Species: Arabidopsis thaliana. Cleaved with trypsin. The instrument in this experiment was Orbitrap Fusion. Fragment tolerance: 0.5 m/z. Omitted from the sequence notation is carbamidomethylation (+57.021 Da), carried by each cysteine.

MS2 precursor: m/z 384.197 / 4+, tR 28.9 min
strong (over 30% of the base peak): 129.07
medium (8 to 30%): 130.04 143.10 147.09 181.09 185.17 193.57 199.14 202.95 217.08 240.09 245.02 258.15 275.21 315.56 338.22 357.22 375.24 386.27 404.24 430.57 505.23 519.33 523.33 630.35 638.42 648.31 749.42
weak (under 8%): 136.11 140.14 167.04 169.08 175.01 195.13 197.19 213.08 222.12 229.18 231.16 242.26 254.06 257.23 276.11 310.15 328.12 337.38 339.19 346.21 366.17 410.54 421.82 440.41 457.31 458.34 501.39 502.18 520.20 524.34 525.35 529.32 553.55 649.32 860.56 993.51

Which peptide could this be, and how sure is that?
EGLKLDETEDEKK
Confidence in the match: 0.99

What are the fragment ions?
y1-H2O = 129.07, y1 = 147.09, b2-H2O = 169.08, y2-H2O = 257.23, y2-NH3 = 258.15, y2 = 275.21, y6++ = 375.24, y3-H2O = 386.27, y3 = 404.24, y4 = 519.33, y4 isotope = 520.20, b5-H2O = 523.33, b11++ or y5-H2O = 630.35, y5 = 648.31, y5 isotope = 649.32, y6 = 749.42, y8 = 993.51

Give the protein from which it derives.
Heat shock protein 90-2 (HSP90-2, P55737), residues 518 to 530 (not unique: other genes encoding it, 7).

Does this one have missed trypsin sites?
After K4 and K12; 2 in total.

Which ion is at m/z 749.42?
It is y6 at m/z 749.42: the last 6 residues (TEDEKK), charge 1+.

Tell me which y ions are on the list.
y1, y2, y3, y4, y5, y6 and y8.